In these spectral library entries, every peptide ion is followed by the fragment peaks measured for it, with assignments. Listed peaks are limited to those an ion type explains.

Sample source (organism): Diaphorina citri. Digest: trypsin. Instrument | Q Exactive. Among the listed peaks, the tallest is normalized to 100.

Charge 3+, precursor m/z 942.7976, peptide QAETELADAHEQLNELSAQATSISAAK
[
200.1030 ... 31 (b2)
213.0877 ... 15 (int. ET-H2O)
231.0969 ... 15 (int. ET)
244.0925 ... 13 (int. NE)
311.1358 ... 14 (b3-H2O)
312.1190 ... 14 (b3-NH3)
329.1458 ... 31 (b3)
376.2188 ... 51 (y4)
413.1657 ... 14 (b4-NH3)
541.2296 ... 14 (b5-H2O)
542.2077 ... 20 (b5-NH3)
576.3329 ... 27 (y6)
653.2858 ... 17 (b12-H2O^2)
653.7860 ... 18 (b12-NH3^2)
654.2999 ... 17 (b6-H2O)
655.2892 ... 13 (b6-NH3)
677.3849 ... 38 (y7)
748.4216 ... 51 (y8)
767.3515 ... 15 (b14-NH3^2)
831.3741 ... 28 (b15-H2O^2)
831.8699 ... 40 (b15-NH3^2)
840.3796 ... 35 (b15^2)
876.4797 ... 32 (y9)
888.4100 ... 24 (b16-NH3^2)
936.7999 ... 25 (parent-H2O^3)
937.1254 ... 52 (parent-NH3^3)
947.5175 ... 35 (y10)
1034.5457 ... 100 (y11)
1078.0232 ... 16 (y21^2)
1078.5320 ... 27 (y21^2+i)
1134.5598 ... 16 (y22^2)
1147.6265 ... 33 (y12)
1276.6696 ... 14 (y13)
1306.5754 ... 15 (b12-NH3)
1390.7092 ... 26 (y14)
1419.6418 ... 24 (b13-NH3)
1503.8071 ... 14 (y15)
1662.7493 ... 14 (b15-NH3)
]
Confidence: very high, 99%

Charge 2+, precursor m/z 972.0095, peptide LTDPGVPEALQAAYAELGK
[
155.0813 ... 23 (int. PG)
197.1288 ... 3 (b2-H2O)
199.1073 ... 3 (int. PE-CO)
204.1348 ... 5 (y2)
213.0868 ... 4 (int. DP)
227.1030 ... 5 (int. PE)
254.1498 ... 27 (int. PGV)
270.1081 ... 12 (int. DPG)
298.1386 ... 9 (int. PEA)
312.1552 ... 5 (b3-H2O)
317.2190 ... 10 (y3)
330.1658 ... 6 (b3)
369.1761 ... 9 (int. DPGV)
411.2256 ... 4 (int. PEAL)
446.2573 ... 4 (y4)
466.2317 ... 4 (b5-H2O)
484.2392 ... 14 (b5)
517.2957 ... 4 (y5)
539.2829 ... 9 (int. PEALQ)
555.3156 ... 6 (a6)
565.2975 ... 17 (b6-H2O)
583.3082 ... 63 (b6)
610.3181 ... 5 (int. PEALQA)
680.3608 ... 6 (b7)
751.3895 ... 6 (y7)
807.4293 ... 7 (y16^2)
822.4365 ... 10 (y8)
950.4953 ... 6 (y9)
1063.5735 ... 5 (y10)
1134.6051 ... 9 (y11)
1360.7087 ... 100 (y13)
1613.8562 ... 5 (y16)
]
Confidence: very high, 99%

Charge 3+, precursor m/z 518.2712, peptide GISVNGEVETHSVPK
[
110.0712 ... 7 (imm. H)
129.1020 ... 23 (y1-H2O)
130.0859 ... 7 (y1-NH3)
143.1178 ... 100 (a2)
147.1127 ... 18 (y1)
159.1127 ... 43 (int. SV-CO)
171.1126 ... 22 (b2)
172.0712 ... 11 (int. NG)
187.1074 ... 13 (int. SV)
214.1171 ... 5 (int. VN)
226.1544 ... 11 (y2-H2O)
240.1344 ... 17 (b3-H2O)
244.1657 ... 61 (y2)
258.1450 ... 8 (b3)
301.1129 ... 9 (int. NGE)
541.7762 ... 8 (y10^2)
549.3116 ... 9 (y5-H2O)
590.2870 ... 10 (y11-NH3^2)
668.3725 ... 8 (y6)
896.4860 ... 17 (y8)
]
Confidence: very high, 99%

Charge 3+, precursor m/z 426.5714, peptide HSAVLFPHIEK
[
110.0715 ... 62 (imm. H)
120.0808 ... 100 (imm. F)
129.1026 ... 25 (y1-H2O)
130.0655 ... 6 (y2-NH3^2)
130.0864 ... 12 (y1-NH3)
143.1183 ... 8 (int. AV-CO)
147.1127 ... 19 (y1)
171.1125 ... 6 (int. AV)
223.1548 ... 9 (int. HI-CO)
225.0977 ... 13 (b2)
235.1195 ... 29 (int. PH)
251.1483 ... 7 (int. HI)
348.2021 ... 8 (int. PHI)
389.2377 ... 7 (y3)
395.2034 ... 20 (b4)
490.2811 ... 8 (b5-H2O)
508.2891 ... 10 (b5)
526.2999 ... 8 (y4)
623.3531 ... 12 (y5)
637.3418 ... 7 (b6-H2O)
]
Confidence: very high, 99%